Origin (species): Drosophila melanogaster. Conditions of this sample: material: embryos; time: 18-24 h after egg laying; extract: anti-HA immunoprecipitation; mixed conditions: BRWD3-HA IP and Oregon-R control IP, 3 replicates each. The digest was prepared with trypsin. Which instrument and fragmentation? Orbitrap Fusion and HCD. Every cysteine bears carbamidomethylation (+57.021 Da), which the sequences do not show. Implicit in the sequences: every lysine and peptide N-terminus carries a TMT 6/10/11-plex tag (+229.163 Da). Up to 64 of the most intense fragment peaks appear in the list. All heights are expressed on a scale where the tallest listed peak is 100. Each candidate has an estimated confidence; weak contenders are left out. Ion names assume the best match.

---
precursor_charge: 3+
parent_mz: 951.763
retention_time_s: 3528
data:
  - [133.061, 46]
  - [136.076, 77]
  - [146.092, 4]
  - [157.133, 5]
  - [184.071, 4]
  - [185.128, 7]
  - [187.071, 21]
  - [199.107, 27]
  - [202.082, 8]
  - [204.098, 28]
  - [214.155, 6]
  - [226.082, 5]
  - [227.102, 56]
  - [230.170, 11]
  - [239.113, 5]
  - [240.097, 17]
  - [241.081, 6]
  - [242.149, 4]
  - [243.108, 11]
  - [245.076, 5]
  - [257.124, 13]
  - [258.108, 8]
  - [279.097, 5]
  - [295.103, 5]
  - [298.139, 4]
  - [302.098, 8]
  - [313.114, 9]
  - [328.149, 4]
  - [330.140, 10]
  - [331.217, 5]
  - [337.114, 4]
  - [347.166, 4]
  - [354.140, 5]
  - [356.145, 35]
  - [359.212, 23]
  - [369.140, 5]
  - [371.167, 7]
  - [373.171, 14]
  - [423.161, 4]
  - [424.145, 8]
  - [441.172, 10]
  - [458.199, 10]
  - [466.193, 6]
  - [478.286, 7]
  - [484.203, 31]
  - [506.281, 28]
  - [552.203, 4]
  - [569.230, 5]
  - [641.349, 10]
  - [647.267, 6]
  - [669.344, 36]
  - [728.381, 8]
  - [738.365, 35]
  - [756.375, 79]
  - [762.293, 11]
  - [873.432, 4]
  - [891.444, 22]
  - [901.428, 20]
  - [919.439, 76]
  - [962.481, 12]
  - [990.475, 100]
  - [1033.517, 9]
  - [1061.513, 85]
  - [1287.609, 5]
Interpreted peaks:
133.061 y1 +N
204.098 y2 +A
359.212 b1 +E
506.281 b2 +F
669.344 b3 +Y
756.375 b4 +S
919.439 b5 +Y
990.475 b6 +A
1061.513 b7 +A
1287.609 b9 +PE
187.071 y2-NH3
738.365 b4-H2O
901.428 b5-H2O
331.217 a1
478.286 a2
641.349 a3
728.381 a4
891.444 a5
962.481 a6
1033.517 a7
157.133 int(IA-CO)
184.071 int(SN-H2O)
185.128 int(IA)
199.107 int(PE-CO)
202.082 int(SN)
214.155 int(QI-CO)
227.102 int(PE)
240.097 int(EQ-H2O)
242.149 int(QI)
243.108 int(NQ)
245.076 int(DE)
257.124 int(QQ)
258.108 int(EQ)
279.097 int(YD)
298.139 int(APE)
302.098 int(DEG)
330.140 int(SNQ)
356.145 int(PEE)
371.167 int(NQQ)
458.199 int(SNQQ)
484.203 int(PEEQ)
647.267 int(PEEQY)
762.293 int(PEEQYD)
136.076 imm(Y)
230.170 cleaved tag
Candidate peptides: {"EFYSYAAPEEQYDEGASNQQIAN": "probable, 90%"}
Monoisotopic mass: 2852.2616 Da
Share of listed intensity explained: 90%
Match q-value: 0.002
Source protein: RE49895p (TwdlD, Q9VBD2)
Location: 82-104
Measured neutral mass: 2852.267 Da
Order not shown by the fragments: P8-E9, E10-I21